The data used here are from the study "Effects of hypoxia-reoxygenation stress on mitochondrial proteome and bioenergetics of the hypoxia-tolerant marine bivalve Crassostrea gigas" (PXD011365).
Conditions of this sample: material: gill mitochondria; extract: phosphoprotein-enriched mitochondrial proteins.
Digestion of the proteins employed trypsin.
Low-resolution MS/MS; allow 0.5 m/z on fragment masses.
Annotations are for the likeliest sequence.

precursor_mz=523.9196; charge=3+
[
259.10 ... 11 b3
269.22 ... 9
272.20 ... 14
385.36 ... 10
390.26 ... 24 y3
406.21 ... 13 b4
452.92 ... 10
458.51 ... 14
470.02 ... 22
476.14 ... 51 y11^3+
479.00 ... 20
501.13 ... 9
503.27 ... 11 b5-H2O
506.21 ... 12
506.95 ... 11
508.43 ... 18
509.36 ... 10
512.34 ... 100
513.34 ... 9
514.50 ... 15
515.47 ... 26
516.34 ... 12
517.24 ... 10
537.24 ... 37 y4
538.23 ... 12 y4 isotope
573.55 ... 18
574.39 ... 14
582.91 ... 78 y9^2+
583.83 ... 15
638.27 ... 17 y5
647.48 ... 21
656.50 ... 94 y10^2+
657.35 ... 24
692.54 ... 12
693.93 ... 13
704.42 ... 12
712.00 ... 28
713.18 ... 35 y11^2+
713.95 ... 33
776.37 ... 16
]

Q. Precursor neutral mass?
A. Using (m/z − 1.00728) × 3, the mass is 1568.737 Da.

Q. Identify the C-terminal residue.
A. R, that is, arginine.

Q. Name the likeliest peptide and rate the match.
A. {"SGNFDKPWTFSQR": "99%"}

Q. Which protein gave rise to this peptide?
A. Integrin alpha first immunoglubulin-like domain-containing protein (A0A8W8MHK6), residues 410 to 422 (other genes whose proteins hold it: 4).

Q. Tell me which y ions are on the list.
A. y3, y4, y5, y9, y10 and y11.

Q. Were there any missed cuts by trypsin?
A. Missed sites: 0.

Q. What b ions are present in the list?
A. b3 and b4.